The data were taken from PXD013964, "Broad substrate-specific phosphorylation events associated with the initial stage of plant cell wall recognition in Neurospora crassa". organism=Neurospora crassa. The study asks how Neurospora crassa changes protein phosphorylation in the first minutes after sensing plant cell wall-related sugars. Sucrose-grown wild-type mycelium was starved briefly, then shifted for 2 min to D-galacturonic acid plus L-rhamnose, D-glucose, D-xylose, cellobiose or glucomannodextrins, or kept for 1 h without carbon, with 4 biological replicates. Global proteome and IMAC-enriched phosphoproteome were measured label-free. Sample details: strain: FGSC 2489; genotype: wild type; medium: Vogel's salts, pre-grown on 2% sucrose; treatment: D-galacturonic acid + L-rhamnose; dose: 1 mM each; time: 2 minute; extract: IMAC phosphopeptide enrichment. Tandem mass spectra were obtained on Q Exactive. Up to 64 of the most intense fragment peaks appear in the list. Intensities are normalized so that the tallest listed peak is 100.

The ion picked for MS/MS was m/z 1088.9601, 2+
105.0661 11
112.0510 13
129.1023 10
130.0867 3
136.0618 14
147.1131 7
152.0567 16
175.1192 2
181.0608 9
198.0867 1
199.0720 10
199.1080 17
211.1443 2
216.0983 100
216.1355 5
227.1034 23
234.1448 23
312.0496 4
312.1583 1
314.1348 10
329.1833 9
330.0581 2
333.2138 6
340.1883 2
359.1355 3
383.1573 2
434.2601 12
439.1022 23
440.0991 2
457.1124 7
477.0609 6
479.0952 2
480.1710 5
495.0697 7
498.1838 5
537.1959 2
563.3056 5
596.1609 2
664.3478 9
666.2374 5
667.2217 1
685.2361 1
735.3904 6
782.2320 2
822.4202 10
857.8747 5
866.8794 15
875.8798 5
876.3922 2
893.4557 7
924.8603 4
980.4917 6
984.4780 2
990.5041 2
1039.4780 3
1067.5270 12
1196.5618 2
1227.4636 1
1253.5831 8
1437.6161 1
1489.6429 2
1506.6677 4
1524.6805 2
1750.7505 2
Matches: {"SQIPESS[+79.9663]DGESSASATETVSK": "possible", "SQIPES[+79.9663]SDGESSASATETVSK": "unlikely"}
Interpreted peaks, taking the likeliest candidate:
* 147.1131 = y1
* 234.1448 = y2
* 333.2138 = y3
* 434.2601 = y4
* 563.3056 = y5
* 664.3478 = y6
* 735.3904 = y7
* 822.4202 = y8
* 893.4557 = y9
* 980.4917 = y10
* 1067.5270 = y11
* 1196.5618 = y12
* 1253.5831 = y13
* 924.8603 = y18^2+
* 216.0983 = b2
* 329.1833 = b3
* 129.1023 = y1-H2O
* 130.0867 = y1-NH3
* 216.1355 = y2-H2O
* 1437.6161 = y15-H3PO4
* 1524.6805 = y16-H3PO4
* 1750.7505 = y18-H3PO4
* 875.8798 = y18-H3PO4^2+
* 198.0867 = b2-H2O
* 199.0720 = b2-NH3
* 312.1583 = b3-NH3
* 199.1080 = PE-CO internal
* 211.1443 = IP internal
* 227.1034 = PE internal
* 314.1348 = PES internal
* 340.1883 = IPE internal
* 596.1609 = PESS[+79.9663]D internal
* 876.3922 = y18-H3PO4^2+ isotope